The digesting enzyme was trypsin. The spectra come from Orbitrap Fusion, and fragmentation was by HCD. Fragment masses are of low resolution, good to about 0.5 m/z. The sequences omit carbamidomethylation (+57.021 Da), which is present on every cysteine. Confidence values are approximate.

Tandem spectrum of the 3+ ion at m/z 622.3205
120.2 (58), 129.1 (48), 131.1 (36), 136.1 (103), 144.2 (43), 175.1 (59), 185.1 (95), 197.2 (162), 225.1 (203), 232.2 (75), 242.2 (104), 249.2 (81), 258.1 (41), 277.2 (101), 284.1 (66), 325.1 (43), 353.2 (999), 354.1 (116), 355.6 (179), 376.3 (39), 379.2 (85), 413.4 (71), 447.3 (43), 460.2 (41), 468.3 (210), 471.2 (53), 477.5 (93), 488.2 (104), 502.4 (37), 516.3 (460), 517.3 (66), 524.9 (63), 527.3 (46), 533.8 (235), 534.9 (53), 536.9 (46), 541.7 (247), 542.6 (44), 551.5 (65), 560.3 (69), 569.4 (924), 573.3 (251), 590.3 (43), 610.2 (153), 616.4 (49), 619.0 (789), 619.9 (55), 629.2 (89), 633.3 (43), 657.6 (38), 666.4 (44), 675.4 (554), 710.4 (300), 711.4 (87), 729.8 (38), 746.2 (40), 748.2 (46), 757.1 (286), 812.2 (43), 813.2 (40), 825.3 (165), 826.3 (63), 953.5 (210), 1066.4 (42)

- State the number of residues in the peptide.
  The peptide is 16 residues long.

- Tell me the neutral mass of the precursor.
  The neutral mass is 1863.940 Da, from (m/z − 1.00728) × 3.

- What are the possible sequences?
  (-17.03)-QLQYLVALQDHGHFGR (prob. 99%)

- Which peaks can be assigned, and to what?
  [(353.2, "b3"), (569.4, "y10^2"), (619.0, "y11^2"), (675.4, "y12^2 or b12^2"), (516.3, "y4 or b4"), (710.4, "y6"), (757.1, "y13^2"), (573.3, "y5"), (533.8, "y9^2"), (468.3, "y8-18^2"), (953.5, "y8"), (225.1, "b2"), (825.3, "y7"), (197.2, "a2"), (354.1, "b3+i"), (488.2, "a4"), (136.1, "Imm-Y"), (477.5, "y8^2"), (629.2, "b5"), (379.2, "y3"), (232.2, "y2"), (560.3, "y10-18^2"), (826.3, "y7+i"), (175.1, "y1"), (120.2, "Imm-F"), (325.1, "a3"), (1066.4, "y9")]

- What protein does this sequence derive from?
  LysR family transcriptional regulator (HKX05_05670, A0A7Y7URI4, Sphingomonas sanguinis), residues 11 to 26 (not unique: other genes encoding it, 3).